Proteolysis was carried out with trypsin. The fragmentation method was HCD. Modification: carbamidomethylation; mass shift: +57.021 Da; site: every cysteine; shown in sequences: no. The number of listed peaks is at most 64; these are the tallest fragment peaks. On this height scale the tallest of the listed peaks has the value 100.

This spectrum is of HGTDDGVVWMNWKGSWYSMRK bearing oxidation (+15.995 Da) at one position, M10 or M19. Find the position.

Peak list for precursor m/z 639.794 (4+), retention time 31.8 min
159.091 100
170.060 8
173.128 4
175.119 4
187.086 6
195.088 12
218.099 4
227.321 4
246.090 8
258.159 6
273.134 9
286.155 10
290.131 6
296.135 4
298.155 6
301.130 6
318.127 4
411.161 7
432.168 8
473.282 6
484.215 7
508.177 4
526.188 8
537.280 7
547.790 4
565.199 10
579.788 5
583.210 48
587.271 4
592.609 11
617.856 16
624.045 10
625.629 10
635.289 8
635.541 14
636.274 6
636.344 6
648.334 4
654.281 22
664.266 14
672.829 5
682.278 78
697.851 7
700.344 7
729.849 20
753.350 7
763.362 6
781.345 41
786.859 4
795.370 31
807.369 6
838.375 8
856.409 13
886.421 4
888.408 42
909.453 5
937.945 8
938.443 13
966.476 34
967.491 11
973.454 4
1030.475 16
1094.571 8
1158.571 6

Judged by y4 at 537.280, y11^2+ at 729.849 and y8 at 1030.475, the fit is to M19 and not to M10. The site is M19: HGTDDGVVWMNWKGSWYSM[+15.9949]RK.

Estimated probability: 0.99
Matched peaks: 537.280 -> y4; 700.344 -> y5; 886.421 -> y6; 973.454 -> y7; 1030.475 -> y8; 1158.571 -> y9; 579.788 -> y9^2+; 672.829 -> y10^2+; 729.849 -> y11^2+; 795.370 -> y12^2+; 888.408 -> y13^2+; 592.609 -> y13^3+; 937.945 -> y14^2+; 625.629 -> y14^3+; 195.088 -> b2; 296.135 -> b3; 411.161 -> b4; 526.188 -> b5; 583.210 -> b6; 682.278 -> b7; 781.345 -> b8; 484.215 -> b9^2+; 473.282 -> y4-CH4SO; 636.344 -> y5-CH4SO; 909.453 -> y7-CH4SO; 966.476 -> y8-CH4SO; 1094.571 -> y9-CH4SO; 547.790 -> y9-CH4SO^2+; 697.851 -> y11-CH4SO^2+; 786.859 -> y12-NH3^2+; 856.409 -> y13-CH4SO^2+; 508.177 -> b5-H2O; 565.199 -> b6-H2O; 664.266 -> b7-H2O; 654.281 -> a7; 753.350 -> a8; 635.289 -> parent-H2O^4+; 635.541 -> parent-NH3^4+; 246.090 -> MN internal; 258.159 -> VW-CO internal; 273.134 -> NW-CO internal; 286.155 -> VW internal; 290.131 -> WM-CO internal; 301.130 -> NW internal; 318.127 -> WM internal; 432.168 -> WMN internal; 159.091 -> Imm-W; 938.443 -> y14^2+ isotope